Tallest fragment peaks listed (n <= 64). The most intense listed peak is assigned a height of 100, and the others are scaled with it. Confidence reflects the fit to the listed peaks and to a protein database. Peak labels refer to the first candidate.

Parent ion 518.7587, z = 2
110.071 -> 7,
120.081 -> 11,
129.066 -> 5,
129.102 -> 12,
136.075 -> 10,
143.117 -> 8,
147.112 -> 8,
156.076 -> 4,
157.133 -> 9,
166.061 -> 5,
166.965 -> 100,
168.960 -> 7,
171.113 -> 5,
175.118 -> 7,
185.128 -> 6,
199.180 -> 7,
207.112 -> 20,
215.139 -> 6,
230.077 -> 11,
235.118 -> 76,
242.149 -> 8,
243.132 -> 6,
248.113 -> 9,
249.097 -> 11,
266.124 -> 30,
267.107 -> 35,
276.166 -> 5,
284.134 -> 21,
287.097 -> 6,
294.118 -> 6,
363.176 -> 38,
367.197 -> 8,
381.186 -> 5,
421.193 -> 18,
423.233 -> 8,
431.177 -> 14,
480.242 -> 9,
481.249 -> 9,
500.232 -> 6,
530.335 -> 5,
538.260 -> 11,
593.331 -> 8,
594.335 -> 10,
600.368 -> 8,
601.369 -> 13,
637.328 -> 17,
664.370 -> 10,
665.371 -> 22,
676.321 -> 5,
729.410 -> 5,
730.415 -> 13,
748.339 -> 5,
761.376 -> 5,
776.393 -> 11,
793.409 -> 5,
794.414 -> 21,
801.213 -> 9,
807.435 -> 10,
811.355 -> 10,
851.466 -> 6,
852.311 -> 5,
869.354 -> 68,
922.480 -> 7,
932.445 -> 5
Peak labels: 175.118 (y1) | 276.166 (y2) | 423.233 (y3) | 538.260 (y4) | 637.328 (y5) | 807.435 (y7) | 230.077 (b2) | 287.097 (b3) | 367.197 (y6-NH3²⁺) | 120.081 (imm(F))
Plausible peptides:
- NDGLVDFTR: 90%
Elemental formula: C44H69N13O16
Matched intensity: 11%
Bond coverage: 7 of 8
Protein match: ADP-heptose--LPS heptosyltransferase II, putative (VC_0223, Q9KVC3)
Residues: 249-257
Protein's organism: Vibrio cholerae

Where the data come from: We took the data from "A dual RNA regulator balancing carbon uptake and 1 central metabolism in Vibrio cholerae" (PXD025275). The biological source of the sample is Vibrio cholerae O1 biovar El Tor str. N16961. Sample conditions: material: cell lysate immunoprecipitate; genotype: wild type with empty vector control; treatment: anti-FLAG pull-down; medium: LB; time: mid-log phase. Digestion: trypsin. MS instrument: Q Exactive Plus | fragmentation: HCD.